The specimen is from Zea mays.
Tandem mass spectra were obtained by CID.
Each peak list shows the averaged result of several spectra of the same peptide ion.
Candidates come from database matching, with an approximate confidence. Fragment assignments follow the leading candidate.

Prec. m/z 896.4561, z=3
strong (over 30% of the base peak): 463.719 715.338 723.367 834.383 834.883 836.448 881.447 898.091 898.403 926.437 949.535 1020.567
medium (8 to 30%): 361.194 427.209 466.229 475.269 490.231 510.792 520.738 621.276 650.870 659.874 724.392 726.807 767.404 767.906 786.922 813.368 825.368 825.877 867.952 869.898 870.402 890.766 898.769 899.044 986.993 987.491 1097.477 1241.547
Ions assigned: y7 926.437, b11 1020.567, b10 949.535, y5 715.338, y15^2 iso1 834.883, b19^2 881.447, b9 836.448, y15^2 834.383, b8 723.367, y7^2 463.719, y11^2 621.276, p-17^3 890.766, y3 490.231, y2 361.194, b10^2 475.269, b21^2 iso1 987.491, y16^2 iso1 870.402, b16^2 iso1 767.906, b16^2 767.404, y15-17^2 825.877, y11 1241.547, b11^2 510.792, b5 466.229, internal PSIE 427.209, b21^2 986.993, y15-18^2 825.368, y9 1097.477, b17-18^2 786.922, y16^2 869.898, y8^2 520.738
Proposed peptide: IHGSAGTVLIAPSIESGGNPNPQEWR, 0.99
Elemental formula: C117H183N35O38
Theoretical neutral mass: 2686.3463 Da
Intensity explained: 82%
Cleavages seen: 13 of 25
Residues the ladder does not order: I1-A5, G6-V8, P12-E15, P20-N21, P22-Q23, W25-R26